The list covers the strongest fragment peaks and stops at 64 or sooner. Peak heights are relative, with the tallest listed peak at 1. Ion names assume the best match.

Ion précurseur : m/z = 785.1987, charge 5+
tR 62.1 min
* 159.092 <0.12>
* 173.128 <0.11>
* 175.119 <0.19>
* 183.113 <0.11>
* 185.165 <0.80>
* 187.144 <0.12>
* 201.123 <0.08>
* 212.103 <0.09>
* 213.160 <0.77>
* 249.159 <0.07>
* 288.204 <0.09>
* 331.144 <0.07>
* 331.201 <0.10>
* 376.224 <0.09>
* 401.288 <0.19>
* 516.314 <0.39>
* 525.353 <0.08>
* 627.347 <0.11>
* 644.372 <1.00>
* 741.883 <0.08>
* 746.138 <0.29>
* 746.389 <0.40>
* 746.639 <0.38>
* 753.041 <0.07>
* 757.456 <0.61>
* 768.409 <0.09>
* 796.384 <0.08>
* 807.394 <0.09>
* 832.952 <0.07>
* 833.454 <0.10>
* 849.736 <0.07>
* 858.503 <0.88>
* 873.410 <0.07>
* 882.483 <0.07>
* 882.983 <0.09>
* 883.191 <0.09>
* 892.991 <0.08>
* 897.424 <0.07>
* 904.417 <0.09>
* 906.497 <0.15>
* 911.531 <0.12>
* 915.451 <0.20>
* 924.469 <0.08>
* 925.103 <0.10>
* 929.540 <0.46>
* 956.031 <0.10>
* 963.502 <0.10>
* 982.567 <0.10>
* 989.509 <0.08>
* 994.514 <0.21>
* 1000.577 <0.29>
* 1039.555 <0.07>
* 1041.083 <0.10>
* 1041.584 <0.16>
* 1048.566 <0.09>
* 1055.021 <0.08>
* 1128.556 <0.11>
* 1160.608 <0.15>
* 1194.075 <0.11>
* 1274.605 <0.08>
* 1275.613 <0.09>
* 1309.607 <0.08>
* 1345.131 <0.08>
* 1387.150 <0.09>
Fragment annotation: y1 +R (175.119), y2 +I (288.204), y3 +I (401.288), y4 +D (516.314), y5 +Q (644.372), y6 +L (757.456), y7 +T (858.503), y8 +A (929.540), y9 +A (1000.577), y10 +C[+57.0215] (1160.608), b2 +VL (213.160), b3 +Y (376.224), y5-17 (627.347), y8-18 (911.531), y9-18 (982.567), a2 (185.165), PN internal (212.103)
Candidates, best first:
1. VLYPNDNFFEGKELRLKQEYFMC[+57.0215]AATLQDIIR: 90%
Mods: carbamidomethylation on C23; Molecular formula: C178H273N45O51S2; Mass error: -0.6 ppm; Cleavages seen: 12 of 31; Protein's organism: Drosophila melanogaster; Measured neutral mass: 3920.957 Da; Stretches of unproven order: V1-L2, P4-M22

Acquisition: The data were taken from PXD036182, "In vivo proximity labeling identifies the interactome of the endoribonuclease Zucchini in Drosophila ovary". The sample was taken from Drosophila melanogaster. Conditions of this sample: material: ovary; genotype: transgenic Zucchini-TurboID; treatment: bait: Zucchini-TurboID; extract: streptavidin-enriched biotinylated peptides. Cleaved with trypsin. The measurements used Orbitrap Eclipse as the mass spectrometer and HCD for fragmentation.